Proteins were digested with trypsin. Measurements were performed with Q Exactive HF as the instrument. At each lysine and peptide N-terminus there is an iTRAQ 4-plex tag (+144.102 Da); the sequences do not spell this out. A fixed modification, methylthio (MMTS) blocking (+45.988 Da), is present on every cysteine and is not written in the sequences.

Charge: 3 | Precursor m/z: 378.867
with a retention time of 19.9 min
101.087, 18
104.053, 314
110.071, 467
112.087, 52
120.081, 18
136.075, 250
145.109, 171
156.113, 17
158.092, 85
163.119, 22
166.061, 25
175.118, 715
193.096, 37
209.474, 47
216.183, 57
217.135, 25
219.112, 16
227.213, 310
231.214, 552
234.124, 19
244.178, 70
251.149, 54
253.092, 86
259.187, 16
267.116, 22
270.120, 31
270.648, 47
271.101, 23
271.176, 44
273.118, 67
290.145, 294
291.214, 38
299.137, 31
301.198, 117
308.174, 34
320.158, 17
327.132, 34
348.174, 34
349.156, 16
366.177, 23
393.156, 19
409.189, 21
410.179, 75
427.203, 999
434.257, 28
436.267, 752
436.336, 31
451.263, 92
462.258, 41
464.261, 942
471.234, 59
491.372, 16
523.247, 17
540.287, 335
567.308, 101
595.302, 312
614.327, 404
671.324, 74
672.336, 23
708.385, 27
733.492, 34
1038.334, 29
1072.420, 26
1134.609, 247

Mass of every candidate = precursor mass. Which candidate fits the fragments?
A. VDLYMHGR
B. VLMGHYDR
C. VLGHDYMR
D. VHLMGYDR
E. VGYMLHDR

Which one? E, VGYMLHDR.

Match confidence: 0.99
Peaks accounted for: 104.053 imm(M) | 110.071 imm(H) | 112.087 imm(R-NH3) | 136.075 imm(Y) | 145.109 cleaved tag | 158.092 y1-NH3 | 175.118 y1 | 216.183 a1 | 244.178 b1 | 251.149 internal LH | 253.092 internal HD | 270.648 y4(2+) | 273.118 y2-NH3 | 290.145 y2 | 301.198 b2 | 366.177 internal LHD | 409.189 y3-H2O | 410.179 y3-NH3 | 427.203 y3 | 436.267 a3 | 464.261 b3 | 540.287 y4 | 567.308 a4 | 595.302 b4 | 671.324 y5 | 708.385 b5